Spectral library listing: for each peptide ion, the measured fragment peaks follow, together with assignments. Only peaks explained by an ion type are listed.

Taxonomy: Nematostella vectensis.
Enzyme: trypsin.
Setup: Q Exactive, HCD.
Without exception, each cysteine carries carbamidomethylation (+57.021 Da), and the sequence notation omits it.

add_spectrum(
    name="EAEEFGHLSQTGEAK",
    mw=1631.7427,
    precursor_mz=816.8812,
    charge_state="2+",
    ions=[(120.082, 6, "imm(F)"), (129.103, 42, "y1-H2O"), (130.087, 21, "y1-NH3"), (147.113, 39, "y1"), (173.093, 15, "a2"), (183.078, 17, "b2-H2O"), (187.072, 6, "internal GE"), (200.141, 8, "y2-H2O"), (201.088, 21, "b2"), (201.124, 5, "y2-NH3"), (218.151, 59, "y2"), (241.083, 12, "internal EE-H2O"), (259.093, 23, "internal EE"), (312.120, 20, "b3-H2O"), (329.182, 5, "y3-H2O"), (330.130, 18, "b3"), (342.157, 56, "internal FGH"), (404.215, 17, "y4"), (431.182, 5, "a4"), (441.164, 12, "b4-H2O"), (459.176, 19, "b4"), (485.753, 5, "y9 2+"), (505.263, 20, "y5"), (514.264, 6, "y10 2+"), (587.799, 20, "y11 2+"), (616.293, 8, "y6-NH3"), (633.320, 8, "y6"), (643.312, 8, "y12-H2O 2+"), (645.260, 9, "b6-H2O"), (652.321, 12, "y12 2+"), (707.833, 10, "y13-H2O 2+"), (716.840, 13, "y13 2+"), (720.355, 48, "y7"), (752.360, 11, "y14 2+"), (772.324, 9, "a7"), (782.312, 11, "b7-H2O"), (800.317, 20, "b7"), (807.880, 100, "precursor-H2O 2+"), (833.440, 36, "y8"), (885.408, 5, "a8"), (895.397, 7, "b8-H2O"), (913.409, 17, "b8"), (970.498, 26, "y9"), (1000.447, 8, "b9"), (1027.522, 54, "y10"), (1110.490, 5, "b10-H2O"), (1128.509, 6, "b10"), (1174.590, 32, "y11"), (1211.543, 5, "b11-H2O"), (1286.578, 5, "b12"), (1303.637, 10, "y12"), (1397.607, 10, "b13-H2O"), (1415.613, 19, "b13"), (1432.665, 6, "y13"), (1486.649, 11, "b14")]
)
Reliability: 99%